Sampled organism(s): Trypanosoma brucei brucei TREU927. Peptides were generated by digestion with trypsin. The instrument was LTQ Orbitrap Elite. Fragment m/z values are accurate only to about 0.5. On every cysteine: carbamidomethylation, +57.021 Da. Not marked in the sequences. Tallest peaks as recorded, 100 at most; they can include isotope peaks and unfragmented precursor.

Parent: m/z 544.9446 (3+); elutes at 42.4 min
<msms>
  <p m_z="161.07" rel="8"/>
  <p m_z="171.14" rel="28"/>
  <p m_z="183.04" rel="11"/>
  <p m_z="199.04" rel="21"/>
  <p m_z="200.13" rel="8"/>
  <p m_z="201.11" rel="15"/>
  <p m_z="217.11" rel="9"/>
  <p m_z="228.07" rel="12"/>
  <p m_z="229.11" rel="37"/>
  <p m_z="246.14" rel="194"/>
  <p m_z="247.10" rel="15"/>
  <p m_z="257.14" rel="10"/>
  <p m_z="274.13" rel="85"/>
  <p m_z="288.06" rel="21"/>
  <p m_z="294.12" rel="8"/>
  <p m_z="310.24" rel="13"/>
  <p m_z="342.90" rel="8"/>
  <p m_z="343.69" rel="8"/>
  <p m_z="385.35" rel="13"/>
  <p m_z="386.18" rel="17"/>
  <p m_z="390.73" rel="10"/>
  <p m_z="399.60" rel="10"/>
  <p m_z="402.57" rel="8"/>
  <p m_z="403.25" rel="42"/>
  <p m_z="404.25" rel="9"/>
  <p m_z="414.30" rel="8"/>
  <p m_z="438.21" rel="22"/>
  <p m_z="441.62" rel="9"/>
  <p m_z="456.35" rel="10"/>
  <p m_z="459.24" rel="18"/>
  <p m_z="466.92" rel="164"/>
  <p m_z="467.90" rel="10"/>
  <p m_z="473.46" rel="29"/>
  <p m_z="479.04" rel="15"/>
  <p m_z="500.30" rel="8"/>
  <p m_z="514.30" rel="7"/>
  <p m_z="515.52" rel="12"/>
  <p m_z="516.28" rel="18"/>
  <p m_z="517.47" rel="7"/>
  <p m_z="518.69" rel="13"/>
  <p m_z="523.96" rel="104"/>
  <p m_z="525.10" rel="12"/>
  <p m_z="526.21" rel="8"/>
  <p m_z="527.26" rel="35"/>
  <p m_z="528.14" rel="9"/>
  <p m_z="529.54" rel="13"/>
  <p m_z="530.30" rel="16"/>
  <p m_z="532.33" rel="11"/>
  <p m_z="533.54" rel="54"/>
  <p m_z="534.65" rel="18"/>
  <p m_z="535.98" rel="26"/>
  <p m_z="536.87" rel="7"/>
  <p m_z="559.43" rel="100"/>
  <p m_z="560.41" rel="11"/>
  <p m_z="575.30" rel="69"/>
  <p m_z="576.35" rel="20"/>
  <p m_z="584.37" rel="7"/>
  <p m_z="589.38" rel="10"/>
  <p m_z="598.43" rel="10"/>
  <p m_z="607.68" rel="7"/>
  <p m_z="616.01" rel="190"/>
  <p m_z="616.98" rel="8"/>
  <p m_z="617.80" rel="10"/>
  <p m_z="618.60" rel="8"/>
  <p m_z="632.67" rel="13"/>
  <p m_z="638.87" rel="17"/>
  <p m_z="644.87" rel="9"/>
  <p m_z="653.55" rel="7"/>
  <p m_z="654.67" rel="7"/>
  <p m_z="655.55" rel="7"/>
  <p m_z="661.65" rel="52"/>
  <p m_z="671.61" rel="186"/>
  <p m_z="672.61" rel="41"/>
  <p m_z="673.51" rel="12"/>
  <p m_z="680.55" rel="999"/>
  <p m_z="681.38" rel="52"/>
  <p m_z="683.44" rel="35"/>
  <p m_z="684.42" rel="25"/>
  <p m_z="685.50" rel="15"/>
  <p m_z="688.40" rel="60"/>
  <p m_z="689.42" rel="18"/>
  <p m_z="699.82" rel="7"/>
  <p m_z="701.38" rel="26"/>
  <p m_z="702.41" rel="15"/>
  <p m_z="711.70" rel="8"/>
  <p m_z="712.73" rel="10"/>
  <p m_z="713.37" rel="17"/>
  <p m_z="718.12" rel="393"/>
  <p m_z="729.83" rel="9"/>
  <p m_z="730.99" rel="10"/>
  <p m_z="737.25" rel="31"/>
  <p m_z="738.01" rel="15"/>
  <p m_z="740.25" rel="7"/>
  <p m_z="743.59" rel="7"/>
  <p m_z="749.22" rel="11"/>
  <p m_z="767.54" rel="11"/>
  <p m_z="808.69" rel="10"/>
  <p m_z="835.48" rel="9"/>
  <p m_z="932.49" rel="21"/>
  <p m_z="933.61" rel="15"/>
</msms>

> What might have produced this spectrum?
- CIEIANPFLHQYK (prob. 99%)

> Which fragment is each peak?
438.21 y(3), 575.30 y(4), 688.40 y(5), 932.49 y(7), 466.92 y(7)++, 523.96 y(8)++, 559.43 y(9)++, 616.01 y(10)++, 680.55 y(11)++, 274.13 b(2), 403.25 b(3), 701.38 b(6), 473.46 b(8)++, 671.61 y(11)-H2O++, 246.14 a(2), 404.25 b(3) iso1, 576.35 y(4) iso1, 689.42 y(5) iso1, 702.41 b(6) iso1, 933.61 y(7) iso1

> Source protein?
Mitochondrial processing peptidase, beta subunit, putative (Tb05.28F8.230, Q57W51), residues 337 to 349.

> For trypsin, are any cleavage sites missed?
No.

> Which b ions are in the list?
b2, b3, b6 and b8.

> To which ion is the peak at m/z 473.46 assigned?
m/z 473.46, ion b(8)++, the first 8 residues (CIEIANPF), charge 2+.